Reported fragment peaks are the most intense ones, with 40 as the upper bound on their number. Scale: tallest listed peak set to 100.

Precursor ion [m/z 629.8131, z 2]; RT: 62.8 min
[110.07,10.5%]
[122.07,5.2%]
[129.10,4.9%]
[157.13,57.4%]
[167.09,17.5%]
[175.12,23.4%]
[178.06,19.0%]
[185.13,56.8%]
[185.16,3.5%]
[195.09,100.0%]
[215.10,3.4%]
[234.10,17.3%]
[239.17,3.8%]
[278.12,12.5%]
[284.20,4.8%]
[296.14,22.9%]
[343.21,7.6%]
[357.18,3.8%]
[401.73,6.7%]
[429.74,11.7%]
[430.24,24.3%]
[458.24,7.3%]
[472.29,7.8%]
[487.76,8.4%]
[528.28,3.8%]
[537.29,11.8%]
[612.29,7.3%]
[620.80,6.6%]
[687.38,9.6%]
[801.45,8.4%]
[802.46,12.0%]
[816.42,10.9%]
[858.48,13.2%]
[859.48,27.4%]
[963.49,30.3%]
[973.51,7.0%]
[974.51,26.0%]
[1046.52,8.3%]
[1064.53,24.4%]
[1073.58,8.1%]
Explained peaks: 175.12 y1, 472.29 y4, 687.38 y6, 816.42 y7, 963.49 y8, 1064.53 y9, 195.09 b2, 296.14 b3, 1046.52 y9-H2O, 278.12 b3-H2O, 167.09 a2, 620.80 precursor-H2O^2+, 110.07 imm. H
Candidate: GHTFETNPSIR (secure)
Elemental formula: C54H83N17O18
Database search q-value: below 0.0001
Measured neutral mass: 1257.612 Da
Likely interfering peptide: ALVDGPSTNVKR (2+), giving 185.13 b2, 284.20 b3, 801.45 y7, 858.48 y8, 973.51 y9

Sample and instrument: Source organism: Trichoplax sp. H2. Sample details: material: whole animals. The peptides come from proteins digested with trypsin. The measurements used Q Exactive as the mass spectrometer and HCD for fragmentation.